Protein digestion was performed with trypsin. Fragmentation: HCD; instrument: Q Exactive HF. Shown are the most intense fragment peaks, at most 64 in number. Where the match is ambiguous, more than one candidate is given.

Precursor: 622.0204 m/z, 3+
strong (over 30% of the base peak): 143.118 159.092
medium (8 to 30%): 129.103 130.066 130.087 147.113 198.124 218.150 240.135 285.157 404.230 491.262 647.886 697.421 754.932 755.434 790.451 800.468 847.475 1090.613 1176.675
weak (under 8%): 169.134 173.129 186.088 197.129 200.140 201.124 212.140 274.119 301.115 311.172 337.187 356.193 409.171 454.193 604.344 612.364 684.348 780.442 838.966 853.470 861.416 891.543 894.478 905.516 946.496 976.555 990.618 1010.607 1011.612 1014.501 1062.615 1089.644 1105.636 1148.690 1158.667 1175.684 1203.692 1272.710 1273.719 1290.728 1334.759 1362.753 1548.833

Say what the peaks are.
147.113: y1 +K; 218.150: y2 +A; 404.230: y3 +W; 491.262: y4 +S; 604.344: y5 +I; 800.468: y7 +PV; 1010.607: y9 +PL; 612.364: y11²⁺ +GR; 647.886: y12²⁺ +A; 697.421: y13²⁺ +V; 754.932: y14²⁺ +D; 790.451: y15²⁺ +A; 847.475: y16²⁺ +N; 285.157: b2 +[Carbamidomethyl]-IN; 356.193: b3 +A; 129.103: y1-H2O; 130.087: y1-NH3; 200.140: y2-H2O; 201.124: y2-NH3; 1148.690: y10-H2O; 838.966: y16-NH3²⁺; 454.193: b4-NH3; 143.118: a1; 169.134: internal PV-CO; 186.088: internal NA; 197.129: internal PV; 274.119: internal SW; 301.115: internal NAD; 159.092: immonium W; 755.434: y14²⁺ 13C; 1011.612: y9 13C

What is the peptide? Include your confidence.
[Carbamidomethyl]-INADVAGRPLPVISWAK
Reliability: 85%

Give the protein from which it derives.
Titin (A0A480SN35), residues 20584 to 20600 (other genes whose proteins hold it: 18).

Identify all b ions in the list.
b2 and b3.

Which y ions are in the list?
y1, y2, y3, y4, y5, y7, y9, y11, y12, y13, y14, y15 and y16.